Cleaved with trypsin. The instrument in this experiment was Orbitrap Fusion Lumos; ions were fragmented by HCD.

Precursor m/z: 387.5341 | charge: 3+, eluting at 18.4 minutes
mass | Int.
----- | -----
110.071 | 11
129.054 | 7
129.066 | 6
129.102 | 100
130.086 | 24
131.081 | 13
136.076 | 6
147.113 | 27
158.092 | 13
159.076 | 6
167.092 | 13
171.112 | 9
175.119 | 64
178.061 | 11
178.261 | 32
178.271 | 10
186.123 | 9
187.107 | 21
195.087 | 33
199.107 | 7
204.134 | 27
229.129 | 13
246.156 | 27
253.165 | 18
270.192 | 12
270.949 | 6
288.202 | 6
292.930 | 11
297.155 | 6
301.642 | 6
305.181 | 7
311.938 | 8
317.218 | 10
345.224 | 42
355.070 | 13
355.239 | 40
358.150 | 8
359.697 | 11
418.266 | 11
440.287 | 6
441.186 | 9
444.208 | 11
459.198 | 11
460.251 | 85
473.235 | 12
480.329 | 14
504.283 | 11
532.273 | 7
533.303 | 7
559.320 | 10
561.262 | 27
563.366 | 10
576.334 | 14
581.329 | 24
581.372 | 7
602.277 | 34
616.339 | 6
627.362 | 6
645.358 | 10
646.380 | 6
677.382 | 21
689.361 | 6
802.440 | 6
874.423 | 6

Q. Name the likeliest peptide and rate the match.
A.
1. SAKGEEVDVAR [99%]

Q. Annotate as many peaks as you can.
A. 460.251 is y4, 175.119 is y1, 345.224 is y3, 602.277 is b6, 246.156 is y2, 158.092 is y1-NH3, 229.129 is y2-NH3, 131.081 is a2, 473.235 is b5, 444.208 is int(KGEE), 559.320 is y5, 874.423 is y8, 159.076 is b2, 301.642 is b6++
Looks chimeric with: GHYTIGK, charge 2, m/z 388.21; its peaks: 147.113 is y1, 195.087 is b2, 204.134 is y2, 317.218 is y3, 358.150 is b3, 418.266 is y4, 459.198 is b4, 581.329 is y5